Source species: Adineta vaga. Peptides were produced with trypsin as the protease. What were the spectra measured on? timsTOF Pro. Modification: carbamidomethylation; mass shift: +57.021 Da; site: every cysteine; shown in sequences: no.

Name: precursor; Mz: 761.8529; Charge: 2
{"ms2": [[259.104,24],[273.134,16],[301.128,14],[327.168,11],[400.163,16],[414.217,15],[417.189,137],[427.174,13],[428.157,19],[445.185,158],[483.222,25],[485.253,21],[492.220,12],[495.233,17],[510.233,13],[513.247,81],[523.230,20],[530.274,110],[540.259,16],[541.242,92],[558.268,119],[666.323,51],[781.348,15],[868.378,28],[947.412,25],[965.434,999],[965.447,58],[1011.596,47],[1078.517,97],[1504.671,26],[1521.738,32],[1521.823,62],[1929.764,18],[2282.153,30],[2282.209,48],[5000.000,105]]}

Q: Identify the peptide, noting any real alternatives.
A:
  GSNWIPSDSFQER, 0.99

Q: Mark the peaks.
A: y5+ 666.323, y6+ 781.348, y7+ 868.378, y8+ 965.434, y8++ 483.222, y9+ 1078.517, b3+ 259.104, b4+ 445.185, b5+ 558.268, b4-H2O+ 427.174, b4-NH3+ 428.157, b5-H2O+ 540.259, b5-NH3+ 541.242, a4+ 417.189, a5+ 530.274, int(NW-CO) 273.134, int(NW) 301.128, int(NWI) 414.217

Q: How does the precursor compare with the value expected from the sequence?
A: Theoretical m/z = 761.8497, thus error = +4.2 ppm.

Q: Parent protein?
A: beta-mannosidase (BJG266_LOCUS6134, A0A813TZF1, Adineta steineri), residues 1071 to 1083 (other genes whose proteins hold it: 5).

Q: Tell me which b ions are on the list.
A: b3, b4 and b5.

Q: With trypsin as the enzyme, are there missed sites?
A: There are none.